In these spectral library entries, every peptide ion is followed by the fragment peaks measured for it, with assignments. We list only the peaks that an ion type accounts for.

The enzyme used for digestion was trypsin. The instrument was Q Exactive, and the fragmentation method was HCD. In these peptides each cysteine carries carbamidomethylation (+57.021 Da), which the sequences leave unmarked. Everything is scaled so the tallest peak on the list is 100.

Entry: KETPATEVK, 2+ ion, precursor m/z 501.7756
70.066 / 8 (P immonium)
72.081 / 28 (V immonium)
84.081 / 89 (K-NH3 immonium)
101.107 / 8 (a1)
129.102 / 100 (y1-H2O)
130.086 / 15 (y1-NH3)
147.112 / 40 (y1)
240.133 / 26 (b2-H2O)
241.117 / 7 (b2-NH3)
246.180 / 33 (y2)
258.143 / 19 (b2)
359.192 / 11 (b3)
399.188 / 4 (int ETPA)
476.269 / 3 (y4)
492.771 / 15 (precursor-H2O(2+))
493.261 / 42 (precursor-NH3(2+))
644.358 / 38 (y6)
745.404 / 43 (y7)
757.365 / 19 (b7)
838.426 / 4 (b8-H2O)
874.446 / 32 (y8)
ID confidence: 0.99

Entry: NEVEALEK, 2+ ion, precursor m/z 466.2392
72.081 / 48 (V immonium)
84.045 / 12 (E-H2O immonium)
84.081 / 21 (K-NH3 immonium)
86.097 / 100 (L/I immonium)
87.056 / 32 (a1)
102.055 / 24 (E immonium)
129.102 / 31 (y1-H2O)
130.086 / 14 (y1-NH3)
147.112 / 32 (y1)
201.122 / 7 (int EV-CO)
216.097 / 54 (a2)
226.081 / 22 (b2-H2O)
229.117 / 7 (int EV)
244.092 / 37 (b2)
258.144 / 13 (y2-H2O)
276.154 / 18 (y2)
300.154 / 9 (int VEA)
343.159 / 8 (b3)
389.237 / 17 (y3)
460.275 / 23 (y4)
571.303 / 14 (y5-H2O)
589.317 / 50 (y5)
688.386 / 52 (y6)
817.431 / 9 (y7)
ID confidence: 0.99